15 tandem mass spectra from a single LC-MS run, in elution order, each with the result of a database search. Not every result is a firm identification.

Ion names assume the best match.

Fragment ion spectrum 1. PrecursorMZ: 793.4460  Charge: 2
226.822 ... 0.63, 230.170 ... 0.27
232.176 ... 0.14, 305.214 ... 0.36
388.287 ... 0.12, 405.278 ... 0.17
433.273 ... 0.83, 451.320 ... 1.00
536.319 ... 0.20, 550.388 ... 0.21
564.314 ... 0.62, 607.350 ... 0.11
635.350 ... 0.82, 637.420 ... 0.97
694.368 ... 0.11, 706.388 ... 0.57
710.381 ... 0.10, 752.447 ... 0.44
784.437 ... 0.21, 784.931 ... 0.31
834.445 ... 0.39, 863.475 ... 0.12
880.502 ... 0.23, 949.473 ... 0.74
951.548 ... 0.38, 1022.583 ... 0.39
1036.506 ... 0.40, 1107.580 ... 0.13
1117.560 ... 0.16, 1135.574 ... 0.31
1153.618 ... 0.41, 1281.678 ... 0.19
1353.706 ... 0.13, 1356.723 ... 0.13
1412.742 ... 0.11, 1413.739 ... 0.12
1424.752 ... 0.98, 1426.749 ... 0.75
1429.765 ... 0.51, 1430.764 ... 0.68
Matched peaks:
  451.320 y1 +K[TMTpro]
  550.388 y2 +V
  637.420 y3 +S
  752.447 y4 +D
  880.502 y5 +Q
  951.548 y6 +A
  1022.583 y7 +A
  1153.618 y8 +M
  433.273 b1 +[TMTpro]-Q
  564.314 b2 +M
  635.350 b3 +A
  706.388 b4 +A
  834.445 b5 +Q
  949.473 b6 +D
  1036.506 b7 +S
  1135.574 b8 +V
  863.475 y5-NH3
  1117.560 b8-H2O
  405.278 a1
  536.319 a2
  607.350 a3
  1107.580 a8
  784.437 precursor-H2O²⁺
  784.931 precursor-NH3²⁺
  305.214 cleaved tag
Rank 1: [TMTpro]-QMAAQDSVK[TMTpro] (almost certain)
Chemical formula: C55[13C]14H118N14[15N]4O21S
Taxon: Bdellovibrio bacteriovorus
Order not shown by the fragments: none

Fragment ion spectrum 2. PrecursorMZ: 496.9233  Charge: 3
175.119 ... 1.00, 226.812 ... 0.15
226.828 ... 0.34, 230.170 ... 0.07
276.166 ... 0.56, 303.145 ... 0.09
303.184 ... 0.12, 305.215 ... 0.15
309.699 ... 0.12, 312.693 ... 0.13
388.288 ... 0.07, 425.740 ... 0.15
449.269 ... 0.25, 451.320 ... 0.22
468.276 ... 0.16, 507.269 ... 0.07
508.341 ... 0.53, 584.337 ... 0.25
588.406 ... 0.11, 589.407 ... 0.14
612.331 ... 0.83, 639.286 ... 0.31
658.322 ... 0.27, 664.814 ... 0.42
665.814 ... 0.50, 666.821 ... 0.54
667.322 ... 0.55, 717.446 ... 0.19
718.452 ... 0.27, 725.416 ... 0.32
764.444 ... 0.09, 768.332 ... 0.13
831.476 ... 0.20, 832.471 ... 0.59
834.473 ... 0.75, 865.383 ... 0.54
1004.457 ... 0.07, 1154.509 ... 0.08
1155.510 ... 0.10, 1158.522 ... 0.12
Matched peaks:
  175.119 y1 +R
  639.286 y4 +YWD
  768.332 y5 +E
  865.383 y6 +P
  468.276 b1 +[TMTpro]-Y
  312.693 b2²⁺ +R
  425.740 b4²⁺ +PE
  507.269 b5²⁺ +Y
  1004.457 y7-NH3
  832.471 b4-H2O
  305.215 cleaved tag
Rank 1: [TMTpro]-YRPEYWDR (almost certain)
Chemical formula: C63[13C]7H98N16[15N]2O18
Taxon: Bdellovibrio bacteriovorus
Order not shown by the fragments: W6-D7

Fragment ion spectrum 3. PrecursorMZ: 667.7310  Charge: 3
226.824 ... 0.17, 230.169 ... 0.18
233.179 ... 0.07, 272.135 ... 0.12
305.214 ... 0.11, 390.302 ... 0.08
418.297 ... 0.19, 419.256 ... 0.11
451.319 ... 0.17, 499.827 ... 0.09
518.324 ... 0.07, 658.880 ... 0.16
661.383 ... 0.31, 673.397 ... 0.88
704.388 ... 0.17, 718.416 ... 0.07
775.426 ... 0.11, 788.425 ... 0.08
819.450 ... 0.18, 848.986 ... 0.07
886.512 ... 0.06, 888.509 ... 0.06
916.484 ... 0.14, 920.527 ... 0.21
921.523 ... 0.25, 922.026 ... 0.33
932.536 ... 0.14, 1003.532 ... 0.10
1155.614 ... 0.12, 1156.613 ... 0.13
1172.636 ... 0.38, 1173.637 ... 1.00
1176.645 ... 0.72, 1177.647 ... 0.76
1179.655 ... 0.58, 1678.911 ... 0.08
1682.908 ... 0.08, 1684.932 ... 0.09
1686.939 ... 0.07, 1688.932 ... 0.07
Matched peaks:
  451.319 y1 +K[TMTpro]
  499.827 y3²⁺ +K[TMTpro]D
  419.256 b1 +[TMTpro]-N
  518.324 b2 +V
  704.388 b4 +AD
  775.426 b5 +A
  888.509 b6 +L
  1003.532 b7 +D
  718.416 b8²⁺ +K[TMTpro]
  305.214 cleaved tag
Rank 1: [TMTpro]-NVADALDK[TMTpro]DK[TMTpro] (highly likely)
Chemical formula: C69[13C]21H152N16[15N]6O27
Taxon: Bdellovibrio bacteriovorus
Order not shown by the fragments: A3-D4
Likely co-fragmented peptide: [TMTpro]-LQDGTLLNR (2+), giving b3 661.383, y6 673.397, y7 788.425, b5 819.450, y8 916.484, b6 932.536

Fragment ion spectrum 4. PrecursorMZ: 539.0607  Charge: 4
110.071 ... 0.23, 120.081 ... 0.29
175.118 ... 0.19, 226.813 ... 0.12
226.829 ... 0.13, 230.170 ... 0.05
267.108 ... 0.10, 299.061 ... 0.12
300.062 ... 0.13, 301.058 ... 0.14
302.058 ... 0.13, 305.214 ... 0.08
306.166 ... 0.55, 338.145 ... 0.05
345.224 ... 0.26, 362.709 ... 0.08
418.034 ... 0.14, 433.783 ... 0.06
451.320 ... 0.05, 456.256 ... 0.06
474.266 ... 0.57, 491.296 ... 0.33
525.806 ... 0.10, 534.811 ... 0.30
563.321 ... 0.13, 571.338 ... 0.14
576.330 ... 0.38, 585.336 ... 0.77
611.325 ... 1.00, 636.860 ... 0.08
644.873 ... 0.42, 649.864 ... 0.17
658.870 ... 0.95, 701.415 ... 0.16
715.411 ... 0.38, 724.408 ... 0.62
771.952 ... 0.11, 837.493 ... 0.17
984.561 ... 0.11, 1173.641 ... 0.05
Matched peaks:
  175.118 y1 +R
  345.224 y3 +AV
  474.266 y4 +E
  611.325 y5 +H
  306.166 y5²⁺
  724.408 y6 +I
  362.709 y6²⁺
  837.493 y7 +I
  984.561 y8 +F
  433.783 b2²⁺ +[TMTpro]-EK[TMTpro]
  491.296 b3²⁺ +D
  534.811 b4²⁺ +S
  585.336 b5²⁺ +T
  658.870 b6²⁺ +F
  715.411 b7²⁺ +I
  771.952 b8²⁺ +I
  456.256 y4-H2O
  525.806 b4-H2O²⁺
  576.330 b5-H2O²⁺
  649.864 b6-H2O²⁺
  267.108 int. HE
  338.145 int. HEA
  110.071 imm(H)
  120.081 imm(F)
  305.214 cleaved tag
Rank 1: [TMTpro]-EK[TMTpro]DSTFIIHEAVR (almost certain)
Chemical formula: C84[13C]14H159N21[15N]4O28
Taxon: Bdellovibrio bacteriovorus
Order not shown by the fragments: E1-K2, A11-V12

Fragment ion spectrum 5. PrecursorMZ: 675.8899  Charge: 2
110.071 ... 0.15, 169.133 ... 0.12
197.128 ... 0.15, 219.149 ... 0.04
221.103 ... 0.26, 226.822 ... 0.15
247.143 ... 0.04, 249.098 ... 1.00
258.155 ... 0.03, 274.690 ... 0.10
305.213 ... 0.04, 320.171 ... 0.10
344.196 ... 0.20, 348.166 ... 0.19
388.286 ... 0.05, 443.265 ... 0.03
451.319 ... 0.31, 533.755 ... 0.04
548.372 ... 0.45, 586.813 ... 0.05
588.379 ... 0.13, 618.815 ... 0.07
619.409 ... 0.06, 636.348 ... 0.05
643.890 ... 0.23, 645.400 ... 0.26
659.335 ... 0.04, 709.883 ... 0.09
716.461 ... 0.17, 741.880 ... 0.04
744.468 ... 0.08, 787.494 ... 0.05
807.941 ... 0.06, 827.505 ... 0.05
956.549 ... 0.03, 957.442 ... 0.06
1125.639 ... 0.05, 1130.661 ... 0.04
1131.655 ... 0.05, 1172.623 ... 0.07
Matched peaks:
  787.494 b5
  258.155 y2-CH4SO
  643.890 precursor-CH4SO²⁺
  305.213 cleaved tag
Rank 1: [TMTpro]-QAVAILEM[Oxidation]R (about even)

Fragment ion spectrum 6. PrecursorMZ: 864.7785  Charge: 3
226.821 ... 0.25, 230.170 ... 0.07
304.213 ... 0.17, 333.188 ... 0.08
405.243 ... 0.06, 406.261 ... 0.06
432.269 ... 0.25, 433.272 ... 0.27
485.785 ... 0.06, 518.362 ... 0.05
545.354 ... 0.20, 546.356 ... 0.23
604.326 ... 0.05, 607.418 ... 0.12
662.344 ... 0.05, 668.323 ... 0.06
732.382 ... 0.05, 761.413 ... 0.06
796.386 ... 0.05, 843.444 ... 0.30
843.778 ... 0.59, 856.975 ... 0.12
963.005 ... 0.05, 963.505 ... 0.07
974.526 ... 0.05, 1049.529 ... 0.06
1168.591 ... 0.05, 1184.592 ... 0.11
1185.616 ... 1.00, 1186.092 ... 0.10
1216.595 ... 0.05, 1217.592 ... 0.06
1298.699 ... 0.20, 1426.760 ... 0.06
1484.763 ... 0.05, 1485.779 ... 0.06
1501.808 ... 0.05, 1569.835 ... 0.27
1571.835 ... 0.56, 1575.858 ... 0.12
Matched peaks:
  607.418 y2 +K[TMTpro]R
  304.213 y2²⁺
  405.243 y4²⁺ +SD
  1484.763 y10
  963.005 y15²⁺
  406.261 b1 +[TMTpro]-T
  668.323 b3 +M[Oxidation]D
  796.386 b5 +AG
  604.326 b3-CH4SO
  732.382 b5-CH4SO
  843.444 precursor-CH4SO³⁺
  843.778 precursor-CH4SO³⁺ M+1
  963.505 y15²⁺ M+1
Rank 1: [TMTpro]-TM[Oxidation]DAGVNVSSLSWDSDK[TMTpro]R (highly likely)
Chemical formula: C97[13C]14H180N26[15N]4O38S
Taxon: Bdellovibrio bacteriovorus
Order not shown by the fragments: M2-D3, A4-G5, V6-V8, S9-D14, S15-D16, K17-R18

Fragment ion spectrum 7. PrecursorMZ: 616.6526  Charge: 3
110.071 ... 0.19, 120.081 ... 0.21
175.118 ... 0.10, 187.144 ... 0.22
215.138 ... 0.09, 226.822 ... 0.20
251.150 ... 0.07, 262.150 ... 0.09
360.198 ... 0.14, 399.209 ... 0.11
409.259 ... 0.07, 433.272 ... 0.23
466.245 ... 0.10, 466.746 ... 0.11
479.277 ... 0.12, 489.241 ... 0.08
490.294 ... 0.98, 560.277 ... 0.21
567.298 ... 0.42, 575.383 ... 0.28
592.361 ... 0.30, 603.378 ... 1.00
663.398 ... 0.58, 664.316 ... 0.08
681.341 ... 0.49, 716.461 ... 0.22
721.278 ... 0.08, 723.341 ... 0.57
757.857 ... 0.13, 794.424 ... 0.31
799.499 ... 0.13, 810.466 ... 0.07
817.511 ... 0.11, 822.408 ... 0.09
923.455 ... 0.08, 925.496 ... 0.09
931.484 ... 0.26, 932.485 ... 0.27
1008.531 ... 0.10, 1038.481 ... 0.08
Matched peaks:
  175.118 y1 +R
  360.198 y3 +GQ
  489.241 y4 +E
  560.277 y5 +A
  723.341 y6 +Y
  822.408 y7 +V
  923.455 y8 +T
  1038.481 y9 +D
  479.277 b2 +[TMTpro]-SS
  592.361 b3 +L
  663.398 b4 +A
  810.466 b5 +F
  925.496 b6 +D
  1008.531 b7-H2O
  120.081 imm(F)
Rank 1: [TMTpro]-SSLAFDTVYAEGQR (almost certain)
Chemical formula: C75[13C]7H127N19[15N]2O27
Order not shown by the fragments: S1-S2, G12-Q13
Likely co-fragmented peptide: [TMTpro]-QGLITLQDDELHINPAHSR (4+), giving y2 262.150, y3 399.209, b2 490.294, y5 567.298, b3 603.378, y6 681.341, b4 716.461, y7 794.424, b5 817.511, y8 931.484

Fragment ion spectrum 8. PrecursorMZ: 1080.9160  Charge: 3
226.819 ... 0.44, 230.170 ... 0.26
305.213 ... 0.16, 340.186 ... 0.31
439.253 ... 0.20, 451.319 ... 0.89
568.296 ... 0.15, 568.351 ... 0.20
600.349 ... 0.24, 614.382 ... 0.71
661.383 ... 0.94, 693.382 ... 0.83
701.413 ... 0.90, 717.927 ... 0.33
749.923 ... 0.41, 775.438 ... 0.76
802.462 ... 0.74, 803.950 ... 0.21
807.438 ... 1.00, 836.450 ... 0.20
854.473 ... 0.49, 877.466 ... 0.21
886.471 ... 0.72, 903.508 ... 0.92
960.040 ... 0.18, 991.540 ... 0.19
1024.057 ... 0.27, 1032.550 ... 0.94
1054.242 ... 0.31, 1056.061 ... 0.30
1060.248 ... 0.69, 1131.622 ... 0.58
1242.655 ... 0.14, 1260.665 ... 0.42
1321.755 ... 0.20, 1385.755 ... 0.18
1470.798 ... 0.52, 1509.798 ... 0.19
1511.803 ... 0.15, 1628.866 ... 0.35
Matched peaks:
  451.319 y1 +K[TMTpro]
  614.382 y2 +Y
  701.413 y3 +S
  802.462 y4 +T
  903.508 y5 +T
  1032.550 y6 +E
  1131.622 y7 +V
  1260.665 y8 +E
  1470.798 y10 +PI
  1628.866 y12 +GT
  600.349 b5²⁺
  1385.755 b7 +AD
  693.382 b7²⁺
  749.923 b8²⁺ +L
  1242.655 y8-H2O
  1321.755 b7-CH4SO
  877.466 b11-NH3²⁺
  340.186 int. PIE
  439.253 int. PIEV
  568.296 int. PIEVE
  305.213 cleaved tag
Rank 1: [TMTpro]-M[Oxidation]SK[TMTpro]VEADLNGTPIEVETTSYK[TMTpro] (almost certain)
Chemical formula: C123[13C]21H237N27[15N]6O47S
Taxon: Bdellovibrio bacteriovorus
Order not shown by the fragments: M1-E5, A6-D7, G10-T11, P12-I13

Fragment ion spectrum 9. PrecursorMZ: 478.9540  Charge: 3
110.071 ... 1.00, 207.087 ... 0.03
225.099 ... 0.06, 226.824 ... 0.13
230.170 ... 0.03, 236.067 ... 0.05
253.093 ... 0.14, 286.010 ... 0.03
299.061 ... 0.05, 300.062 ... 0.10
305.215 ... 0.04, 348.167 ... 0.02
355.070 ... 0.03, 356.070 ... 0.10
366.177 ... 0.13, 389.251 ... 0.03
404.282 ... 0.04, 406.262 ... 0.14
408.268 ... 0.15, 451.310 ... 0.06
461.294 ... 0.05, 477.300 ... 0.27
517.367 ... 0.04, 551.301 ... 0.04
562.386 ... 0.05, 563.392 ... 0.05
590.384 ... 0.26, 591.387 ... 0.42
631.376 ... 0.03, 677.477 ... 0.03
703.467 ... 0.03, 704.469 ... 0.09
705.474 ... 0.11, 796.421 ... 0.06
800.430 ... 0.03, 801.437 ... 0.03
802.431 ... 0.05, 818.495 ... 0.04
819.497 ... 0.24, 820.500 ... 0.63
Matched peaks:
  389.251 y3 +LTR
  631.376 y5 +EI
  404.282 b1 +[TMTpro]-V
  517.367 b2 +L
  305.215 cleaved tag
Rank 1: [TMTpro]-VLASEEILTR (highly likely)
Chemical formula: C57[13C]7H112N14[15N]2O20
Taxon: Bdellovibrio bacteriovorus
Order not shown by the fragments: A3-E5, E6-I7, L8-R10

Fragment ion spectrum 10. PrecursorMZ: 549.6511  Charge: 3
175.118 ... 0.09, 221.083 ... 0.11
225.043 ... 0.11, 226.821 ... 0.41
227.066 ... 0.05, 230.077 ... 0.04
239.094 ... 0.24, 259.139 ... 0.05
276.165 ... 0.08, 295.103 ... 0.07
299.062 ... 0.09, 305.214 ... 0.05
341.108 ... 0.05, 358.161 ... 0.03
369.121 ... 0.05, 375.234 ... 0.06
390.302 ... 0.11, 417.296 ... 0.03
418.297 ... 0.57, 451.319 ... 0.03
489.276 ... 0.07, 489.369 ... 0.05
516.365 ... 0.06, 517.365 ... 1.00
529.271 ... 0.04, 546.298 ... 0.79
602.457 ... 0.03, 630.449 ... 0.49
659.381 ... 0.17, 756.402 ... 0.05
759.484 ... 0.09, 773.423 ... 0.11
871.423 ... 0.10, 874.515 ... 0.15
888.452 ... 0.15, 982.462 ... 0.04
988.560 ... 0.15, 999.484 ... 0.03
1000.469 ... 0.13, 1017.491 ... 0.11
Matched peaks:
  175.118 y1 +R
  276.165 y2 +T
  375.234 y3 +V
  489.276 y4 +N
  546.298 y5 +G
  659.381 y6 +L
  773.423 y7 +N
  888.452 y8 +D
  1017.491 y9 +E
  418.297 b1 +[TMTpro]-L
  517.365 b2 +V
  630.449 b3 +I
  759.484 b4 +E
  874.515 b5 +D
  988.560 b6 +N
  259.139 y2-NH3
  529.271 y5-NH3
  756.402 y7-NH3
  871.423 y8-NH3
  999.484 y9-H2O
  1000.469 y9-NH3
  390.302 a1
  489.369 a2
  602.457 a3
  230.077 int. DN
  358.161 int. IED
  305.214 cleaved tag
Rank 1: [TMTpro]-LVIEDNLGNVTR (almost certain)
Chemical formula: C65[13C]7H124N18[15N]2O23
Taxon: Bdellovibrio bacteriovorus
Order not shown by the fragments: none

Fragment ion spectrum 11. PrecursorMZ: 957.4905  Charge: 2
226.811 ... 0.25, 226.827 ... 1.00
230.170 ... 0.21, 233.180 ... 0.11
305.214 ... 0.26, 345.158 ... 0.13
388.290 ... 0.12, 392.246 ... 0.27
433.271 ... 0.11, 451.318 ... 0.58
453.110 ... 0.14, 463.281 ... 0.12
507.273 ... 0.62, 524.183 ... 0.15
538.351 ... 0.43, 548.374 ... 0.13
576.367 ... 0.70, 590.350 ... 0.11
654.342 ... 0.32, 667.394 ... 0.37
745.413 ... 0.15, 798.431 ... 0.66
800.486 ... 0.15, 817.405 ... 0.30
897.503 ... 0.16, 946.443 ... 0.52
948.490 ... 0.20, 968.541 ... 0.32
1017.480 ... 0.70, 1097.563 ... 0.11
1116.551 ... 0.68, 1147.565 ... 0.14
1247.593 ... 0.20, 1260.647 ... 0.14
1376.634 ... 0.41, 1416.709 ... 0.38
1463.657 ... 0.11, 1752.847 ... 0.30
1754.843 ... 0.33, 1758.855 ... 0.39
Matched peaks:
  451.318 y1 +K[TMTpro]
  538.351 y2 +S
  667.394 y3 +E
  798.431 y4 +M
  897.503 y5 +V
  968.541 y6 +A
  1260.647 y8 +YE
  392.246 b1 +[TMTpro]-S
  507.273 b2 +D
  654.342 b3 +F
  817.405 b4 +Y
  946.443 b5 +E
  1017.480 b6 +A
  1116.551 b7 +V
  1247.593 b8 +M
  1376.634 b9 +E
  1463.657 b10 +S
  948.490 precursor-H2O²⁺
  305.214 cleaved tag
Rank 1: [TMTpro]-SDFYEAVMESK[TMTpro] (almost certain)
Chemical formula: C73[13C]14H134N14[15N]4O27S
Taxon: Bdellovibrio bacteriovorus
Order not shown by the fragments: none

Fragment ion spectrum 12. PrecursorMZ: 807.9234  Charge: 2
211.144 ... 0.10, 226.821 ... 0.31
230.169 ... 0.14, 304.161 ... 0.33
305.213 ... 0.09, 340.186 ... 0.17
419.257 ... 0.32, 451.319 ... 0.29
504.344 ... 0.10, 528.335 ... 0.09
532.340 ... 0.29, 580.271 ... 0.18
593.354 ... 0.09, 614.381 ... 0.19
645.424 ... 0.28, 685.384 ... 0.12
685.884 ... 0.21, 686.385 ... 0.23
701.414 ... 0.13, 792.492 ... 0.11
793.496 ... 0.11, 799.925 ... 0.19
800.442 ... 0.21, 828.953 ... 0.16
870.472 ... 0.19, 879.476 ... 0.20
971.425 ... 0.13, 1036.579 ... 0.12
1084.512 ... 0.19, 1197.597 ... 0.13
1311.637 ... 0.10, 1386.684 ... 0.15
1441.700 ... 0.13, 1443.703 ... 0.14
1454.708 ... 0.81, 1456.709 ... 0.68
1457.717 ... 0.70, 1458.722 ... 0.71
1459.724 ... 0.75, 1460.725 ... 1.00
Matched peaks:
  304.161 y2 +ER
  580.271 y4 +FE
  419.257 b1 +[TMTpro]-N
  532.340 b2 +I
  645.424 b3 +I
  792.492 b4 +F
  504.344 a2
  305.213 cleaved tag
  793.496 b4 M+1
Rank 1: [TMTpro]-NIIFNEFEER (almost certain)
Chemical formula: C67[13C]7H112N16[15N]2O22
Taxon: Bdellovibrio bacteriovorus
Order not shown by the fragments: N5-E6, F7-E8, E9-R10

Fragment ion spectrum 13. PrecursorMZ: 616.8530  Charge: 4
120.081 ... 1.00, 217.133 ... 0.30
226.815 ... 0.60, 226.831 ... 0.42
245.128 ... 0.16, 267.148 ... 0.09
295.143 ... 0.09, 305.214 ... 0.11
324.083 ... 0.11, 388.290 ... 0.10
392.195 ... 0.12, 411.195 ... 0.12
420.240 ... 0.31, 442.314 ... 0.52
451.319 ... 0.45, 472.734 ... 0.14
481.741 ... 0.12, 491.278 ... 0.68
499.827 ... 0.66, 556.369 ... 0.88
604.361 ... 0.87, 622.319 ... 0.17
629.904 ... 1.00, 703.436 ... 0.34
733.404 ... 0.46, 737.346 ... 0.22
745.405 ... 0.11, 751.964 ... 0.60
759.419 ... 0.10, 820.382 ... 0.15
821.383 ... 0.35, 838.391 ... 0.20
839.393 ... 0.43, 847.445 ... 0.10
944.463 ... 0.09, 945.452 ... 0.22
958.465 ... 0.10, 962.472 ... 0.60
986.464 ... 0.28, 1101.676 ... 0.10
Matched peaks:
  451.319 y1 +K[TMTpro]
  442.314 y2²⁺ +K[TMTpro]
  499.827 y3²⁺ +D
  556.369 y4²⁺ +L
  629.904 y5²⁺ +F
  703.436 y6²⁺ +F
  751.964 y7²⁺ +P
  420.240 b1 +[TMTpro]-D
  491.278 b2 +A
  604.361 b3 +L
  733.404 b4 +E
  847.445 b5 +N
  962.472 b6 +D
  944.463 b6-H2O
  945.452 b6-NH3
  217.133 int. PF-CO
  245.128 int. PF
  267.148 int. FF-CO
  295.143 int. FF
  392.195 int. PFF
  120.081 imm(F)
  305.214 cleaved tag
Rank 1: [TMTpro]-DALENDPFFLDK[TMTpro]K[TMTpro] (almost certain)
Chemical formula: C95[13C]21H181N19[15N]6O32
Taxon: Bdellovibrio bacteriovorus
Order not shown by the fragments: none

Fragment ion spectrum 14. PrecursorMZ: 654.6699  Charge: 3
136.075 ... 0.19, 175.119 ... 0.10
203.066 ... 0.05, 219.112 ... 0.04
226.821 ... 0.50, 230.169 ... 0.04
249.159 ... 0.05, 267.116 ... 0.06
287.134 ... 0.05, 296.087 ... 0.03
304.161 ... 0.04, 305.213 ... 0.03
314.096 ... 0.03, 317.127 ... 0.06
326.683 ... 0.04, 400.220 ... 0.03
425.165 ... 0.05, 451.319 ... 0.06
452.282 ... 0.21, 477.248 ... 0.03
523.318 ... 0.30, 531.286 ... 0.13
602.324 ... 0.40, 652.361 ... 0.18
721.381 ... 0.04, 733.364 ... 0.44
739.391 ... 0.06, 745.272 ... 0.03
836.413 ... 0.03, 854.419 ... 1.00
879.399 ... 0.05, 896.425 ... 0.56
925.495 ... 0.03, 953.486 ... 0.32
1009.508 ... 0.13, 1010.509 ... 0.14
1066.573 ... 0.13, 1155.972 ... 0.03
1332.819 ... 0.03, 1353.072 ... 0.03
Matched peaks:
  175.119 y1 +R
  304.161 y2 +E
  531.286 y4 +NI
  602.324 y5 +A
  733.364 y6 +M
  896.425 y7 +Y
  1009.508 y8 +L
  452.282 b1 +[TMTpro]-F
  523.318 b2 +A
  652.361 b3 +E
  739.391 b4 +S
  854.419 b5 +D
  953.486 b6 +V
  1066.573 b7 +L
  287.134 y2-NH3
  400.220 y3-NH3
  879.399 y7-NH3
  721.381 b4-H2O
  836.413 b5-H2O
  925.495 a6
  203.066 int. SD
  317.127 int. MAN
  136.075 imm(Y)
  305.213 cleaved tag
  1010.509 y8 M+1
Rank 1: [TMTpro]-FAESDVLYMANIER (almost certain)
Chemical formula: C81[13C]7H137N19[15N]2O27S
Taxon: Bdellovibrio bacteriovorus
Order not shown by the fragments: N11-I12

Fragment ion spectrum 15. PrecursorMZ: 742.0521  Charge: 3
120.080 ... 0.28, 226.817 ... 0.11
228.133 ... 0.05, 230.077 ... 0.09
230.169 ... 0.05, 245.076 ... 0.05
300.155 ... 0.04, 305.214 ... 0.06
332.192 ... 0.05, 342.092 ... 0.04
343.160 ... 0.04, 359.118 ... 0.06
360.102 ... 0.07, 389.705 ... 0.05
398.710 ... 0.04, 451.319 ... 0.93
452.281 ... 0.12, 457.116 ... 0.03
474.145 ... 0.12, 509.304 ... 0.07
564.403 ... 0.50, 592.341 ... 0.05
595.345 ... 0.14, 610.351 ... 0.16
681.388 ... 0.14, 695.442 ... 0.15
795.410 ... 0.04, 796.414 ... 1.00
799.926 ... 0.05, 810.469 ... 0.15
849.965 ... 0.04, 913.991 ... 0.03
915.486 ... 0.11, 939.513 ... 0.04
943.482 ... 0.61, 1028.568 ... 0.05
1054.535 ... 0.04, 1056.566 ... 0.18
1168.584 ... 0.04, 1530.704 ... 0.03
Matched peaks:
  451.319 y1 +K[TMTpro]
  564.403 y2 +L
  695.442 y3 +M
  810.469 y4 +D
  939.513 y5 +E
  1054.535 y6 +D
  1168.584 y7 +N
  452.281 b1 +[TMTpro]-F
  509.304 b2 +G
  610.351 b3 +T
  681.388 b4 +A
  796.414 b5 +D
  943.482 b6 +F
  1056.566 b7 +I
  592.341 b3-H2O
  915.486 a6
  1028.568 a7
  228.133 int. IN
  230.077 int. ND
  245.076 int. DE
  342.092 int. DED-H2O
  343.160 int. IND
  359.118 int. NDE
  360.102 int. DED
  474.145 int. NDED
  120.080 imm(F)
  305.214 cleaved tag
Rank 1: [TMTpro]-FGTADFINDEDMLK[TMTpro] (almost certain)
Chemical formula: C87[13C]14H156N18[15N]4O31S
Taxon: Bdellovibrio bacteriovorus
Order not shown by the fragments: none

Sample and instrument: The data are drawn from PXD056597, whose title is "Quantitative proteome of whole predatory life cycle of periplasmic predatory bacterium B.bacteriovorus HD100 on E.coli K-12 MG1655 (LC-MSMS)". Sample organism: Bdellovibrio bacteriovorus HD100. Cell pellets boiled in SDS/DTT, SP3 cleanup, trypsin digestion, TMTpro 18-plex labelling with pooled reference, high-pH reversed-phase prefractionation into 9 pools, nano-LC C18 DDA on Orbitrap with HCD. The sample: strain: HD100 and K-12 MG1655; material: cell pellet; genotype: wild type; medium: Ca/HEPES buffer. The protease used was trypsin. MS used: Orbitrap Fusion Lumos.